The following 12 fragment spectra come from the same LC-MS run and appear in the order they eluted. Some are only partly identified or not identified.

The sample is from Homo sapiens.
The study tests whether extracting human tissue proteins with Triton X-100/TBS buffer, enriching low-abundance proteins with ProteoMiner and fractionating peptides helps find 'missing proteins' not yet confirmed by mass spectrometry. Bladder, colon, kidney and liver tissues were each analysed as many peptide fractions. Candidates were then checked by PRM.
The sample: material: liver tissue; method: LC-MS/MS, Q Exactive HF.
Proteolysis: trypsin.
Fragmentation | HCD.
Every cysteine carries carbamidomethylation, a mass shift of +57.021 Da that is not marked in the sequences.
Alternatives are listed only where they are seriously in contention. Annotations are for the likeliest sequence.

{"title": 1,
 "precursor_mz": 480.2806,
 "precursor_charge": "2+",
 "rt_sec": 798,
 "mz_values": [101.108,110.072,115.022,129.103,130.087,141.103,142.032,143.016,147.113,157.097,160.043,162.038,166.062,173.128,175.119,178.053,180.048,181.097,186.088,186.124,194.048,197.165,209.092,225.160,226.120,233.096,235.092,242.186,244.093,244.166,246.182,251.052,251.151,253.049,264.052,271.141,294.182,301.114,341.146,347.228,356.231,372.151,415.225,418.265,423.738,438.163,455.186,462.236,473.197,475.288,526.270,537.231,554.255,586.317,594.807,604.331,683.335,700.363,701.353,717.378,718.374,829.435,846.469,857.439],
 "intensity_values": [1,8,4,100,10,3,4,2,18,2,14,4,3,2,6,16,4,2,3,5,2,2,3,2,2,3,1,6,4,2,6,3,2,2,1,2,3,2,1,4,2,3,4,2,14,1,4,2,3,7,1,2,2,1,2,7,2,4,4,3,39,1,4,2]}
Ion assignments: 147.11 -> y1 | 246.18 -> y2 | 347.23 -> y3 | 418.27 -> y4 | 475.29 -> y5 | 604.33 -> y6 | 718.37 -> y7 | 846.47 -> y8 | 423.74 -> y8²⁺ | 242.19 -> b2 | 356.23 -> b3 | 129.10 -> y1-H2O | 130.09 -> y1-NH3 | 586.32 -> y6-H2O | 700.36 -> y7-H2O | 701.35 -> y7-NH3 | 829.44 -> y8-NH3 | 415.23 -> y8-NH3²⁺ | 225.16 -> b2-NH3 | 301.11 -> int. NEG | 372.15 -> int. NEGA | 101.11 -> immonium K
Match: LKNEGATVK
Match confidence: 99%

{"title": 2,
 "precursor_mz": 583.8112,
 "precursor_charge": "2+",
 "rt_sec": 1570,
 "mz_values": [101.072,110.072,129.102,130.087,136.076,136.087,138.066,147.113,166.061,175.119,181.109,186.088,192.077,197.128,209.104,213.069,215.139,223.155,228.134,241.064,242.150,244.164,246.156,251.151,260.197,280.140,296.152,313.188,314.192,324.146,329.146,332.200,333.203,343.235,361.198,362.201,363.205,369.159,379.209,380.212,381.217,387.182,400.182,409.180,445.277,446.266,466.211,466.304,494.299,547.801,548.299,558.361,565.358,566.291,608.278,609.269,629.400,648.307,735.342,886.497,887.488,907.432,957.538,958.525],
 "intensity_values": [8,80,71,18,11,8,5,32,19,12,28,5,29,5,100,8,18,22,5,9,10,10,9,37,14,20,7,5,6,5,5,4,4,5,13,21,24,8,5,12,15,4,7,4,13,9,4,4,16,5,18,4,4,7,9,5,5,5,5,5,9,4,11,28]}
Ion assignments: 147.11 -> y1 | 260.20 -> y2 | 445.28 -> y4 | 558.36 -> y5 | 629.40 -> y6 | 887.49 -> y8 | 958.53 -> y9 | 548.30 -> y10²⁺ | 209.10 -> b2 | 280.14 -> b3 | 409.18 -> b4 | 609.27 -> b6 | 907.43 -> b9 | 129.10 -> y1-H2O | 130.09 -> y1-NH3 | 181.11 -> a2 | 186.09 -> int. GQ | 242.15 -> int. QL | 101.07 -> immonium Q | 110.07 -> immonium H
Match: AHAEQ[Deamidated]AIGQLK
Match confidence: 98%

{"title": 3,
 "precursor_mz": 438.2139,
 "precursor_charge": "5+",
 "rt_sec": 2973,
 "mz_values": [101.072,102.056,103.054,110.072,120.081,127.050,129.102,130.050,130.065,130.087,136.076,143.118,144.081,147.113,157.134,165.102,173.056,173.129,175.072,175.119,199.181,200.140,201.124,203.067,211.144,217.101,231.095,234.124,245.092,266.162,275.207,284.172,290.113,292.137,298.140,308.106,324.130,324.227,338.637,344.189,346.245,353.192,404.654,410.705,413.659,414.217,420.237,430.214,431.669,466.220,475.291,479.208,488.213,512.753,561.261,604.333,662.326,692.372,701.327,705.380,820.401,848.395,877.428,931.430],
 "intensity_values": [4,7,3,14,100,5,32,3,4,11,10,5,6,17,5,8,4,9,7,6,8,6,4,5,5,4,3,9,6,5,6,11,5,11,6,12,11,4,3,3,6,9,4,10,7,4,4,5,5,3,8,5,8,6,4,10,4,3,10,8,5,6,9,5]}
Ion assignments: 147.11 -> y1 | 275.21 -> y2 | 346.25 -> y3 | 475.29 -> y4 | 604.33 -> y5 | 705.38 -> y6 | 353.19 -> y6²⁺ | 820.40 -> y7 | 410.71 -> y7²⁺ | 877.43 -> y8 | 512.75 -> y9²⁺ | 414.22 -> b3 | 701.33 -> b6 | 848.40 -> b7 | 129.10 -> y1-H2O | 130.09 -> y1-NH3 | 344.19 -> y6-H2O²⁺ | 430.21 -> y8-H2O²⁺ | 561.26 -> y10-NH3²⁺ | 931.43 -> b8-H2O | 466.22 -> b8-H2O²⁺ | 173.06 -> int. GD | 173.13 -> int. TV-CO | 200.14 -> int. AK | 201.12 -> int. TV | 102.06 -> immonium E | 110.07 -> immonium H | 120.08 -> immonium F | 136.08 -> immonium Y
Match: LYHSEAFTVNFGDTEEAKK at M+1
Match confidence: 85%

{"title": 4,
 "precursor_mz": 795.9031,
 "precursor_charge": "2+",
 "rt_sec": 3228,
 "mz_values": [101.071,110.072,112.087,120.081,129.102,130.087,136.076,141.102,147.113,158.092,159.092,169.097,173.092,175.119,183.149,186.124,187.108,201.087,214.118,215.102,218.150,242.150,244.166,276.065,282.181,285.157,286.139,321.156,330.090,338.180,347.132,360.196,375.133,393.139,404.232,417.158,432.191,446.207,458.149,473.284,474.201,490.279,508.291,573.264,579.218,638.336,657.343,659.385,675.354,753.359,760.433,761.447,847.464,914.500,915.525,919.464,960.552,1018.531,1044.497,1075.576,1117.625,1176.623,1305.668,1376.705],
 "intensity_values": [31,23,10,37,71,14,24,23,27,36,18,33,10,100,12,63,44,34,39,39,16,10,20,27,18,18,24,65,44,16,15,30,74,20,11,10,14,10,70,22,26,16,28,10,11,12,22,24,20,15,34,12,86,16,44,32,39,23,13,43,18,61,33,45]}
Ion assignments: 175.12 -> y1 | 360.20 -> y3 | 473.28 -> y4 | 659.39 -> y6 | 760.43 -> y7 | 847.46 -> y8 | 960.55 -> y9 | 1075.58 -> y10 | 1176.62 -> y11 | 1305.67 -> y12 | 1376.71 -> y13 | 215.10 -> b2 | 286.14 -> b3 | 158.09 -> y1-NH3 | 187.11 -> a2 | 101.07 -> immonium Q | 112.09 -> immonium R-NH3
Match: N[Deamidated]VAETDLSTSVLGQR
Match confidence: 95%

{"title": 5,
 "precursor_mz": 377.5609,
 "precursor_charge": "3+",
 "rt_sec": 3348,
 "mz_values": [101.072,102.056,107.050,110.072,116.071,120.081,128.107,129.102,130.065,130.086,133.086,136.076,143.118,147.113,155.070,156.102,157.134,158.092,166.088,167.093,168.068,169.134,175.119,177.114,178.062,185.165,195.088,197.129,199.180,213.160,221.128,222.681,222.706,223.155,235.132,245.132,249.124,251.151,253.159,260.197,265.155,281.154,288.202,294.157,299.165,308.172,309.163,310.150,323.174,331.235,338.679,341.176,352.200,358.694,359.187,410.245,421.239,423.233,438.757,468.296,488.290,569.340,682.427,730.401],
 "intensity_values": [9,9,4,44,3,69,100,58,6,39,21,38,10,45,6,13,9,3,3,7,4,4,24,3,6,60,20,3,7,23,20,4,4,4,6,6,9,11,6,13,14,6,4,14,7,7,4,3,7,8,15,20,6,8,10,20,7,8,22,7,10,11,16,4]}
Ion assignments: 147.11 -> y1 | 260.20 -> y2 | 331.24 -> y3 | 468.30 -> y4 | 569.34 -> y5 | 682.43 -> y6 | 410.25 -> y7²⁺ | 438.76 -> y8²⁺ | 488.29 -> y9²⁺ | 156.10 -> b1 | 129.10 -> y1-H2O | 130.09 -> y1-NH3 | 128.11 -> a1 | 294.16 -> int. VGH | 308.17 -> int. GHL | 310.15 -> int. THA | 352.20 -> int. HLT | 423.23 -> int. LTHA | 110.07 -> immonium H
Match: [Acetyl]-IVGHLTHALK
Match confidence: 99%

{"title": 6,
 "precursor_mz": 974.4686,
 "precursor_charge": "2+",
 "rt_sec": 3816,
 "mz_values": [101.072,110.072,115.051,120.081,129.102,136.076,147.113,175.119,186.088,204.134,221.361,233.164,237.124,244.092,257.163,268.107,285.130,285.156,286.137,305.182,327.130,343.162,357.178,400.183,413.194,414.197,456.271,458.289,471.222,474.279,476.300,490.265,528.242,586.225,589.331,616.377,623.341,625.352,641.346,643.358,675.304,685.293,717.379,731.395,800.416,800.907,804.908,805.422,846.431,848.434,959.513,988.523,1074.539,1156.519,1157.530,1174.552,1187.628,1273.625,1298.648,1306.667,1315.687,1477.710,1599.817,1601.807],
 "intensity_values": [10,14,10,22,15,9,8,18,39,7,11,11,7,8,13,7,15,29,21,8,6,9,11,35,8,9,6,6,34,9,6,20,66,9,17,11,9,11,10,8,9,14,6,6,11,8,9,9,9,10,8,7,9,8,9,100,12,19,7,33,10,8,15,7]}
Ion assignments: 147.11 -> y1 | 204.13 -> y2 | 305.18 -> y3 | 490.27 -> y5 | 589.33 -> y6 | 848.43 -> y8 | 1174.55 -> y11 | 1273.63 -> y12 | 1477.71 -> y14 | 115.05 -> b1 | 186.09 -> b2 | 285.16 -> b3 | 400.18 -> b4 | 471.22 -> b5 | 528.24 -> b6 | 675.30 -> b7 | 129.10 -> y1-H2O | 1157.53 -> y11-NH3 | 257.16 -> a3 | 244.09 -> int. DAG | 327.13 -> int. PND | 343.16 -> int. VDAG | 357.18 -> int. AVDA | 586.23 -> int. PNDMQ | 685.29 -> int. PNDMQV | 101.07 -> immonium Q | 120.08 -> immonium F
Match: [Carbamyl]-AAVDAGFVPNDMQVGQTGK
Match confidence: 99%

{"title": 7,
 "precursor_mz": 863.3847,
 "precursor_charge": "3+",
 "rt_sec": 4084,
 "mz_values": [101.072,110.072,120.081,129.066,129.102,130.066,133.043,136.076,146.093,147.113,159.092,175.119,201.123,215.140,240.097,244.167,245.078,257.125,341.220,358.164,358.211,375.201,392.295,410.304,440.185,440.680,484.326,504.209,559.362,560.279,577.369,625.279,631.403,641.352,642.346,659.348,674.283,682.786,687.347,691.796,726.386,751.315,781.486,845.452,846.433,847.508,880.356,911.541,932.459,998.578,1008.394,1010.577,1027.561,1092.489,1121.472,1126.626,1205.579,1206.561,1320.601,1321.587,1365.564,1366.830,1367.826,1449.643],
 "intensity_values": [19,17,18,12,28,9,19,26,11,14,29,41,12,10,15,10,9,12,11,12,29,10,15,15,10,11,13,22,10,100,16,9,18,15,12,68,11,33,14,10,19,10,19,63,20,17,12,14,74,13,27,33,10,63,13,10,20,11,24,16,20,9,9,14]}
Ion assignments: 175.12 -> y1 | 375.20 -> y3 | 560.28 -> y5 | 659.35 -> y6 | 932.46 -> y8 | 1092.49 -> y9 | 1205.58 -> y10 | 1320.60 -> y11 | 1449.64 -> y12 | 257.13 -> b2 | 691.80 -> b11²⁺ | 240.10 -> b2-NH3 | 440.19 -> b7-H2O²⁺ | 1008.39 -> b8-NH3 | 504.21 -> b8-H2O²⁺ | 1121.47 -> b9-NH3 | 625.28 -> b10-H2O²⁺ | 682.79 -> b11-H2O²⁺ | 101.07 -> a1 | 245.08 -> int. ED | 358.16 -> int. LED | 110.07 -> immonium H | 133.04 -> immonium C(cam) | 159.09 -> immonium W
Match: QQNTCHQQLEDLCSWVGQAER at M+1
Match confidence: 90%

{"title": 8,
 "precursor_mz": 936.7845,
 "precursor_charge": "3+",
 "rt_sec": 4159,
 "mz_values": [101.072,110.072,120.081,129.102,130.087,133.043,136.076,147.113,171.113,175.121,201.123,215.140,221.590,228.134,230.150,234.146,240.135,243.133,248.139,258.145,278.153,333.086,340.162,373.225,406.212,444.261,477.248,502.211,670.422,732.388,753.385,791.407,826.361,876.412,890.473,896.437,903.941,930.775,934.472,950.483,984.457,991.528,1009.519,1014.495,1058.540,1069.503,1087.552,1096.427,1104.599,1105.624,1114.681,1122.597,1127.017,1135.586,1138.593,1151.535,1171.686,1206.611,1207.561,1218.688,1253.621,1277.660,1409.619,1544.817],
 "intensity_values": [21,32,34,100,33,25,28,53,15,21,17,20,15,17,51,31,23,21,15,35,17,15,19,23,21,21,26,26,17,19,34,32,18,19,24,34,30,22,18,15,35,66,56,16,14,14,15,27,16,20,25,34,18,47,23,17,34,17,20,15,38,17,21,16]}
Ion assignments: 147.11 -> y1 | 278.15 -> y2 | 406.21 -> y4 | 477.25 -> y5 | 791.41 -> y8 | 890.47 -> y9 | 991.53 -> y10 | 1138.59 -> y11 | 1253.62 -> y12 | 1087.55 -> y20²⁺ | 129.10 -> y1-H2O | 130.09 -> y1-NH3 | 1096.43 -> b9-NH3 | 101.07 -> a1 | 248.14 -> a2 | 930.78 -> p-NH3³⁺ | 228.13 -> int. VAG | 110.07 -> immonium H | 120.08 -> immonium F
Match: QFDQDHNLDLAEKDFTVNTVAGAMK at M+1
Match confidence: 90%

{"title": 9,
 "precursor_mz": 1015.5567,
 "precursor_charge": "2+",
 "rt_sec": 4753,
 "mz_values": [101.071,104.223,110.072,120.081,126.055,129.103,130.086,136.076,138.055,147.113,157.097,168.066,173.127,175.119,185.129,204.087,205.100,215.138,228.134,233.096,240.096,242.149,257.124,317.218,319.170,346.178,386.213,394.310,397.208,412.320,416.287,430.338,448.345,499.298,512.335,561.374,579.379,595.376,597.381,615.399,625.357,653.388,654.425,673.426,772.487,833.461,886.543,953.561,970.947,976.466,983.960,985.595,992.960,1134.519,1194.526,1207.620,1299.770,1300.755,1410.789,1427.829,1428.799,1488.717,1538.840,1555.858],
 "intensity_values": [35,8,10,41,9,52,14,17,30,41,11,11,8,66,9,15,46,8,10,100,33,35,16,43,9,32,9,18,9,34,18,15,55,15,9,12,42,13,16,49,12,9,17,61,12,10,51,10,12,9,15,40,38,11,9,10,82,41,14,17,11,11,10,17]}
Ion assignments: 147.11 -> y1 | 317.22 -> y3 | 416.29 -> y4 | 673.43 -> y7 | 772.49 -> y8 | 886.54 -> y9 | 985.60 -> y10 | 1299.77 -> y14 | 1427.83 -> y15 | 1555.86 -> y16 | 233.10 -> b2 | 346.18 -> b3 | 129.10 -> y1-H2O | 130.09 -> y1-NH3 | 512.34 -> y5-NH3 | 1410.79 -> y15-NH3 | 1538.84 -> y16-NH3 | 833.46 -> y17-H2O²⁺ | 205.10 -> a2 | 101.07 -> immonium Q
Match: TMIQQQGGSIVNVGSIVGLK at M+1
Match confidence: 80%
Could also be: TMIQ[Deamidated]QQGGSIVNVGSIVGLK (prob. 5%)

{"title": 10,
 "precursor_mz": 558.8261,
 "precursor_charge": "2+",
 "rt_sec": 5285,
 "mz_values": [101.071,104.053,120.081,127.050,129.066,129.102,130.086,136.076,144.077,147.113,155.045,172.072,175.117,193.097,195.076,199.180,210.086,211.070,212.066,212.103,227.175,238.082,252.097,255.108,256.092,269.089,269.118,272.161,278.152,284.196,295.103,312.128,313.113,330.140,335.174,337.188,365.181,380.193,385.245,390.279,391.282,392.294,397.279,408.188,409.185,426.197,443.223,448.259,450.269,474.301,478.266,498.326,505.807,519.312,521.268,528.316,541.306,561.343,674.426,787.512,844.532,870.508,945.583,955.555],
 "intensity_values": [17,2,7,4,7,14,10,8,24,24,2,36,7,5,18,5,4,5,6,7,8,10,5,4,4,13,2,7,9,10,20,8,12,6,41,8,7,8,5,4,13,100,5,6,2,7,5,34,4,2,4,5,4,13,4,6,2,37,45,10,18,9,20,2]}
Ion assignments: 147.11 -> y1 | 278.15 -> y2 | 335.17 -> y3 | 448.26 -> y4 | 561.34 -> y5 | 674.43 -> y6 | 787.51 -> y7 | 844.53 -> y8 | 945.58 -> y9 | 172.07 -> b1 | 330.14 -> b3 | 443.22 -> b4 | 129.10 -> y1-H2O | 130.09 -> y1-NH3 | 255.11 -> b2-H2O | 256.09 -> b2-NH3 | 312.13 -> b3-H2O | 313.11 -> b3-NH3 | 426.20 -> b4-NH3 | 144.08 -> a1 | 199.18 -> int. LL-CO | 227.18 -> int. LL | 272.16 -> int. TGL | 284.20 -> int. GLL | 385.25 -> int. TGLL | 397.28 -> int. GLLL | 101.07 -> immonium Q | 104.05 -> immonium M
Match: [Carbamyl]-QTGLLLLGMK
Match confidence: 99%

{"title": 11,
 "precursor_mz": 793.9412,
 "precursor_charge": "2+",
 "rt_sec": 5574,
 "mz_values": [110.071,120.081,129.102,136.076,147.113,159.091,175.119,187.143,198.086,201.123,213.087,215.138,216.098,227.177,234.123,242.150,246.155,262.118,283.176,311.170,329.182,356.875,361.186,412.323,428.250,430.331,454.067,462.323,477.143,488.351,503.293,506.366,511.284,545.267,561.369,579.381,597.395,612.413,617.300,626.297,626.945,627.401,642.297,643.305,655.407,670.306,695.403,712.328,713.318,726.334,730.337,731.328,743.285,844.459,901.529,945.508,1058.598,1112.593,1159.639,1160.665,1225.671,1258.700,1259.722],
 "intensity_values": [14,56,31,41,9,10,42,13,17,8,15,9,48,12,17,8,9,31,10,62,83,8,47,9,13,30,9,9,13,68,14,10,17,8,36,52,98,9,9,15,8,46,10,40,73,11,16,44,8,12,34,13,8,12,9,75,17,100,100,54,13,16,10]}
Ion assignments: 175.12 -> y1 | 246.16 -> y2 | 503.29 -> y5 | 844.46 -> y8 | 945.51 -> y9 | 1058.60 -> y10 | 1159.64 -> y11 | 1258.70 -> y12 | 216.10 -> b2 | 329.18 -> b3 | 428.25 -> b4 | 198.09 -> b2-H2O | 311.17 -> b3-H2O | 511.28 -> b5-H2O
Match: [Carbamyl]-ATLVTITNNIGSIAR
Match confidence: 90%

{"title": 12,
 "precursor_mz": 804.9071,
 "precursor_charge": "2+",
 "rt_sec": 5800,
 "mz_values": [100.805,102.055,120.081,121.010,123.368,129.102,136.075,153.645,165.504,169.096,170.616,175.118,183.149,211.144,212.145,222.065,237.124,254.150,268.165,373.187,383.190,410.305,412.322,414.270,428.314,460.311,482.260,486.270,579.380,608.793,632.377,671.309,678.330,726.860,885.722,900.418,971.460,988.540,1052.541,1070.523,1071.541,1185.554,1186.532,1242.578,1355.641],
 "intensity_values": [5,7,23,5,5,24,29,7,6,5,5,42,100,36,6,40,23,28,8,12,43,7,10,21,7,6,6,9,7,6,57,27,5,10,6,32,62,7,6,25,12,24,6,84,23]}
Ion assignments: 175.12 -> y1 | 671.31 -> y5 | 900.42 -> y7 | 971.46 -> y8 | 1070.52 -> y9 | 1185.55 -> y10 | 1242.58 -> y11 | 1355.64 -> y12 | 678.33 -> y12²⁺ | 726.86 -> y13²⁺ | 254.15 -> b2 | 129.10 -> a1 | 183.15 -> int. PI-CO | 211.14 -> int. PI | 268.17 -> int. PIG | 383.19 -> int. PIGD | 482.26 -> int. PIGDV | 120.08 -> immonium F | 136.08 -> immonium Y | 212.15 -> int. PI iso1
Match: [Carbamyl]-LPIGDVATQYFADR
Match confidence: 99%